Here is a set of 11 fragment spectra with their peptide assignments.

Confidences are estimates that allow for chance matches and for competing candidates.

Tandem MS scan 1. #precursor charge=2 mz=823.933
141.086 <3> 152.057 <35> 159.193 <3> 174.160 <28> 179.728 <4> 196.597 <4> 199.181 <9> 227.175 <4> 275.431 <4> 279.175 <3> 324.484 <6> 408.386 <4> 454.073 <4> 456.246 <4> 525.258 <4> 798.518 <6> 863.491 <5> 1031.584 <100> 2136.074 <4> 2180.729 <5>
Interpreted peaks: 863.491 [y8] | 1031.584 [y10] | 227.175 [b2] | 456.246 [b4] | 199.181 [a2]
Candidate peptides:
1. LLDNC(+57.02)PAGAYAQLLK (fairly high)
Modified residues: carbamidomethylation on C5 | Theoretical neutral mass: 1645.8498 Da | Backbone bonds with an ion: 4 of 14 | Measured neutral mass: 1645.851 Da | Order not shown by the fragments: D3-N4, P6-A7, G8-K15

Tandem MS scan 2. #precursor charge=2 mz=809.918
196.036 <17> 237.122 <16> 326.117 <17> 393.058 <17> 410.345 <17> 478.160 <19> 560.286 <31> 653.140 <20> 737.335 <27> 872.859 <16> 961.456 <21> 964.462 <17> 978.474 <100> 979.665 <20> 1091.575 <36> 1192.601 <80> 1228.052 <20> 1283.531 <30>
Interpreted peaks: 737.335 [y7] | 978.474 [y9] | 1091.575 [y10] | 1192.601 [y11] | 961.456 [y9-NH3]
Candidate peptides:
1. LGQQTIQISSETADK (fairly high)
Modified residues: none | Theoretical neutral mass: 1617.8210 Da | Backbone bonds with an ion: 4 of 14 | Measured neutral mass: 1617.821 Da | Order not shown by the fragments: L1-Q4, Q7-I8, S9-K15

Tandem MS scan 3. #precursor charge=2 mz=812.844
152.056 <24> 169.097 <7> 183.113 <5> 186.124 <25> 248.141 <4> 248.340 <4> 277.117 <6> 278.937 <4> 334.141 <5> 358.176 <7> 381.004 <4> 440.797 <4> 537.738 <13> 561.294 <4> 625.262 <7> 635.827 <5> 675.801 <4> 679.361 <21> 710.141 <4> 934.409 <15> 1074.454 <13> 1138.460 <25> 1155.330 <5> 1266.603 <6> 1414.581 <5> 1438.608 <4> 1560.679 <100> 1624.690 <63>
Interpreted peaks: 561.294 [y4] | 934.409 [y7] | 1138.460 [y9] | 1414.581 [y11] | 358.176 [b3] | 625.262 [y10-H2O++] | 183.113 [a2]
Candidate peptides:
1. (-17.03)-QVFEGM(+15.99)DEEEREK (fairly high)
Modified residues: cyclisation to pyroglutamate on the N-terminus and oxidation on M6 | Theoretical neutral mass: 1623.6723 Da | Backbone bonds with an ion: 5 of 12 | Measured neutral mass: 1623.673 Da | Order not shown by the fragments: Q1-V2, G5-M6, D7-E9, E10-K13

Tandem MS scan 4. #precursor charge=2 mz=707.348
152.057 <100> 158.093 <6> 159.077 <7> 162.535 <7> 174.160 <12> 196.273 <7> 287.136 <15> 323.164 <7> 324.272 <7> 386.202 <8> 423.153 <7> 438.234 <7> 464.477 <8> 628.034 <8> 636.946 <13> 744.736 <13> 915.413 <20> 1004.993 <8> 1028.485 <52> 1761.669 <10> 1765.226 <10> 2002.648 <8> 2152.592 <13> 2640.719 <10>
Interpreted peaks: 438.234 [y4] | 915.413 [y8] | 1028.485 [y9] | 159.077 [b2] | 287.136 [b3] | 386.202 [b4]
Candidate peptides:
1. ASQVINTMMSGFK (fairly high)
Modified residues: none | Theoretical neutral mass: 1412.6792 Da | Backbone bonds with an ion: 5 of 12 | Measured neutral mass: 1412.681 Da | Order not shown by the fragments: A1-S2, N6-M9, S10-K13

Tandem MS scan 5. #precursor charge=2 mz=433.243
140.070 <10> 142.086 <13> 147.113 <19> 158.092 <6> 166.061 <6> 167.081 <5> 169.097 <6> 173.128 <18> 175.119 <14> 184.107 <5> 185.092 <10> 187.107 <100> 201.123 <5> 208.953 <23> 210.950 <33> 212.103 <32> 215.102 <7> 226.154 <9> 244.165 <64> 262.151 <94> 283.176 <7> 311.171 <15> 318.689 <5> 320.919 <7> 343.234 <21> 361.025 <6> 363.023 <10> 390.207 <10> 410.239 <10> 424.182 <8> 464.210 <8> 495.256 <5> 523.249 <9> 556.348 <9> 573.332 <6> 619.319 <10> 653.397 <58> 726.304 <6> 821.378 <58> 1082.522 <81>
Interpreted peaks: 147.113 [y1] | 244.165 [y2] | 343.234 [y3] | 556.348 [y5] | 653.397 [y6] | 424.182 [b4] | 523.249 [b5] | 226.154 [y2-H2O] | 318.689 [y6-NH3++] | 185.092 [a2] | 495.256 [a5] | 311.171 [PNV internal] | 410.239 [PNVV internal]
Candidate peptides:
1. (-17.03)-QTPNVVPK (high)
Modified residues: cyclisation to pyroglutamate on the N-terminus | Theoretical neutral mass: 864.4705 Da | Backbone bonds with an ion: 6 of 7 | Measured neutral mass: 864.471 Da | Order not shown by the fragments: Q1-T2

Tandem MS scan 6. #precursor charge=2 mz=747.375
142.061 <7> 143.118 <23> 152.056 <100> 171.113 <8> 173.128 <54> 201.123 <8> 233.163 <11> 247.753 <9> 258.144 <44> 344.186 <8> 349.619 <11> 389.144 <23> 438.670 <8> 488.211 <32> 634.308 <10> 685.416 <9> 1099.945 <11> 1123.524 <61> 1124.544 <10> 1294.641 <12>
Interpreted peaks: 634.308 [y6] | 1123.524 [y11] | 201.123 [b2] | 258.144 [b3] | 173.128 [a2]
Candidate peptides:
1. SLGIDSSSLNANTSK (fairly high)
Modified residues: none | Theoretical neutral mass: 1492.7369 Da | Backbone bonds with an ion: 4 of 14 | Measured neutral mass: 1492.735 Da | Order not shown by the fragments: S1-L2, D5-L9, N10-K15

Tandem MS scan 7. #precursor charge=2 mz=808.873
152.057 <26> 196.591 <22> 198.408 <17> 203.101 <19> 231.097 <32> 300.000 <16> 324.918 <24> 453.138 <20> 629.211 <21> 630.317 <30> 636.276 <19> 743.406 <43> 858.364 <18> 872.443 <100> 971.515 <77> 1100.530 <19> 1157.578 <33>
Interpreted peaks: 630.317 [y6] | 743.406 [y7] | 872.443 [y8] | 971.515 [y9] | 1157.578 [y11] | 231.097 [b2] | 629.211 [b6-NH3] | 203.101 [a2]
Candidate peptides:
1. TENDGEVELTEAGPR (fairly high)
Modified residues: none | Theoretical neutral mass: 1615.7326 Da | Backbone bonds with an ion: 6 of 14 | Measured neutral mass: 1615.731 Da | Order not shown by the fragments: T1-E2, N3-D4, G5-E6, T10-R15

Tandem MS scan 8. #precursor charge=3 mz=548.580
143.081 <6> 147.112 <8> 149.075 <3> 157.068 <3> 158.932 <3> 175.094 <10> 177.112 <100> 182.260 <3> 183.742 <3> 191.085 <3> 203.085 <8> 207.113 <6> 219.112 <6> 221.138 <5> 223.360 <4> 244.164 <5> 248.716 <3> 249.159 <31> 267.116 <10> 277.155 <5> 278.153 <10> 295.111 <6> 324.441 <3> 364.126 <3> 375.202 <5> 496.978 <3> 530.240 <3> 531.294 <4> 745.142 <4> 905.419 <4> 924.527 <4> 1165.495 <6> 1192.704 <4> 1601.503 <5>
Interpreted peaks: 147.112 [y1] | 278.153 [y2] | 530.240 [y4] | 905.419 [y7] | 1165.495 [y9] | 277.155 [b2] | 249.159 [a2]
Candidate peptides:
1. IYMAMEFVEHDMK (high)
Modified residues: none | Theoretical neutral mass: 1642.7194 Da | Backbone bonds with an ion: 6 of 12 | Measured neutral mass: 1642.718 Da | Order not shown by the fragments: I1-Y2, M3-A4, M5-E6, F7-E9, H10-D11

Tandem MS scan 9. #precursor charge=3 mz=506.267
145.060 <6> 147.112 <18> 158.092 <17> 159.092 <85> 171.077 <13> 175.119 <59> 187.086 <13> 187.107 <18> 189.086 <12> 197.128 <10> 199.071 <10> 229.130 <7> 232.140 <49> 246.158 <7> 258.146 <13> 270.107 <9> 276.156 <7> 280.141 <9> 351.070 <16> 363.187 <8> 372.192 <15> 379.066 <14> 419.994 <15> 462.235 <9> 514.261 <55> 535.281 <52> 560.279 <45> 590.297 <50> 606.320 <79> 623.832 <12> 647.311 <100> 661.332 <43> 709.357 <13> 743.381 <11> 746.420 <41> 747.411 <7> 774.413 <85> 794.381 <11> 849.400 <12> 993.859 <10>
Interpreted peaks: 175.119 [y1] | 535.281 [y5] | 606.320 [y6] | 743.381 [y7] | 372.192 [y7++] | 514.261 [b4] | 661.332 [b5] | 774.413 [b6] | 158.092 [y1-NH3] | 363.187 [y7-H2O++] | 746.420 [a6]
Candidate peptides:
1. REIDFLHASSVSR (high)
Modified residues: none | Theoretical neutral mass: 1515.7794 Da | Backbone bonds with an ion: 6 of 12 | Measured neutral mass: 1515.779 Da | Order not shown by the fragments: R1-D4, S9-S12

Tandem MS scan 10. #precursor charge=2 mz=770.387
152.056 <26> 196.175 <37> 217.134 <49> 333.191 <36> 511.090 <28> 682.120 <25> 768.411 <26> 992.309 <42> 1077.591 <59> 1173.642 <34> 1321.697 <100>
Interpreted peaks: 333.191 [y2] | 1077.591 [y8] | 1321.697 [y10]
Candidate peptides:
1. MSPFELQNFLWK (fairly high)
Modified residues: none | Theoretical neutral mass: 1538.7592 Da | Backbone bonds with an ion: 3 of 11 | Measured neutral mass: 1538.759 Da | Order not shown by the fragments: M1-S2, P3-F4, E5-L10, W11-K12

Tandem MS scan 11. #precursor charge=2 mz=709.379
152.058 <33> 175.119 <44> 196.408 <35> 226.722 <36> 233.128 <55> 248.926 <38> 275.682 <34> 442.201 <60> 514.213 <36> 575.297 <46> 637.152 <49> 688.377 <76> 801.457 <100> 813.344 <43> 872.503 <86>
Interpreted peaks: 175.119 [y1] | 575.297 [y5] | 688.377 [y6] | 801.457 [y7] | 872.503 [y8]
Candidate peptides:
1. DLGPYAIIMAPTR (fairly high)
Modified residues: none | Theoretical neutral mass: 1416.7435 Da | Backbone bonds with an ion: 5 of 12 | Measured neutral mass: 1416.743 Da | Order not shown by the fragments: D1-Y5, M9-T12

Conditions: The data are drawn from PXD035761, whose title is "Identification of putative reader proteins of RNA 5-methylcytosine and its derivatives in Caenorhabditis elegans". Taxonomy: Caenorhabditis elegans. Proteins were proteolysed with trypsin. The measurements were made on Q Exactive. Fragment peaks have been charge-reduced to 1+ wherever their charge could be determined.